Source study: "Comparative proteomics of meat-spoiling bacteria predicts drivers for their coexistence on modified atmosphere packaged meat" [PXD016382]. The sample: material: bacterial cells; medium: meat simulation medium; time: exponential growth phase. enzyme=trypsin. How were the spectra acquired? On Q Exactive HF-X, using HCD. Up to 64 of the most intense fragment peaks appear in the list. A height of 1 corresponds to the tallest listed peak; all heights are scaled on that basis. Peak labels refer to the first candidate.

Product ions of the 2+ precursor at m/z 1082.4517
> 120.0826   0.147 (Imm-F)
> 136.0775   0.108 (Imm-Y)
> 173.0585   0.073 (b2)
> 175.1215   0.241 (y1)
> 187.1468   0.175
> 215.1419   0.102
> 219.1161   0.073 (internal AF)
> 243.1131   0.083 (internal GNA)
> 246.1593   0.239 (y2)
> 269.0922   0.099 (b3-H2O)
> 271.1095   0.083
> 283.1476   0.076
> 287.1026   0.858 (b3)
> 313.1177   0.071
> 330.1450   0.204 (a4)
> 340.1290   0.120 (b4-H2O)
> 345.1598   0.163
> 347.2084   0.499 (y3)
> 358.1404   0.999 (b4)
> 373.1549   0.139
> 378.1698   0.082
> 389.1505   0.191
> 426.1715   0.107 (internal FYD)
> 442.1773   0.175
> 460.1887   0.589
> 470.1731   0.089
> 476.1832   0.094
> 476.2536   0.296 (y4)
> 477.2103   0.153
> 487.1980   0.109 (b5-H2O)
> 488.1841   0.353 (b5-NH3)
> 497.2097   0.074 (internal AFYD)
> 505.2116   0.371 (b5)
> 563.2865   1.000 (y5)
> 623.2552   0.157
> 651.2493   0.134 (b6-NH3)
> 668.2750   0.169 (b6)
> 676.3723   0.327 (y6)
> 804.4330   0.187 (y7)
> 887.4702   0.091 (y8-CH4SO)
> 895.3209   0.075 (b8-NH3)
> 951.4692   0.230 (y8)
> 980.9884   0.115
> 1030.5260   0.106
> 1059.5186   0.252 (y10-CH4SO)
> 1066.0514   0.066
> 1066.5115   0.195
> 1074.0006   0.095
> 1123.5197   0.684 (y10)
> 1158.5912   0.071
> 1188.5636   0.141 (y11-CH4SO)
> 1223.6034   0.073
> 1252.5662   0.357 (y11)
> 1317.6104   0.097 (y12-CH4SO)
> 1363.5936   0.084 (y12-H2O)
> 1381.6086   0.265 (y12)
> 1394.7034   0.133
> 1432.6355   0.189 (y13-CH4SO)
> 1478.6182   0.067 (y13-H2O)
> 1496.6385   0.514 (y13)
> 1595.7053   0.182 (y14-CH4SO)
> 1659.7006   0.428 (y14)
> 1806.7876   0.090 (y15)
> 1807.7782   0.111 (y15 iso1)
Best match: DGNAFYDEEGDM(+15.99)QLSETAR
ID confidence: 0.90
Modifications: oxidation on M12
Chemical formula: C88H130N24O38S
Theoretical neutral mass: 2162.8699 Da
Precursor mass error: +8.8 ppm
Matched intensity: 77%
Bond coverage: 16 of 18
Source protein: Glutamine synthetase (glnA, A0AAW8RGU0)
Organism: Carnobacterium divergens
Neutral mass: 2162.889 Da
Order not fixed by the main ion series: D1-G2, G10-D11